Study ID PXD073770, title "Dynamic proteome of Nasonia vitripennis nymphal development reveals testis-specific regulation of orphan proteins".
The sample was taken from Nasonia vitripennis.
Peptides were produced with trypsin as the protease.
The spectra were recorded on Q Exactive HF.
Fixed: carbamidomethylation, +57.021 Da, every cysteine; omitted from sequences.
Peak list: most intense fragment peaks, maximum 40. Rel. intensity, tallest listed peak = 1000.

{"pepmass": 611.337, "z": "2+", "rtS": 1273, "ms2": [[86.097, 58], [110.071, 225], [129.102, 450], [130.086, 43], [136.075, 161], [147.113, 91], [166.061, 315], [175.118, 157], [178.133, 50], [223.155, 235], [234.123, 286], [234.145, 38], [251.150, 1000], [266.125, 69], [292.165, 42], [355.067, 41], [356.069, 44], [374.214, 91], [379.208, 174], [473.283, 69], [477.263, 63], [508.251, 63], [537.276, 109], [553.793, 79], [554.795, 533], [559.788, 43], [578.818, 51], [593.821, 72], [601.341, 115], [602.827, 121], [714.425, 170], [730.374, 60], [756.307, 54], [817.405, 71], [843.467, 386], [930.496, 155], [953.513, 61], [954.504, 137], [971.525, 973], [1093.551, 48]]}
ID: LHQELQVAQR
Estimated confidence: almost certain, 99%
Modified residues: none; Elemental formula: C52H88N18O16; Explained intensity: 67%; From protein: Trichohyalin (100123358, A0A7M7IVG6); Residues: 1531-1540; Species: Nasonia vitripennis; Measured neutral mass: 1220.659 Da; Stretches of unproven order: A8-Q9
Fragment annotation:
  175.118 y1
  374.214 y3
  473.283 y4
  601.341 y5
  714.425 y6
  843.467 y7
  971.525 y8
  554.795 y9^2+
  251.150 b2
  379.208 b3
  508.251 b4
  953.513 y8-H2O
  954.504 y8-NH3
  477.263 y8-H2O^2+
  223.155 a2
  602.827 precursor-NH3^2+
  266.125 internal-HQ
  86.097 Imm-L/I
  110.071 Imm-H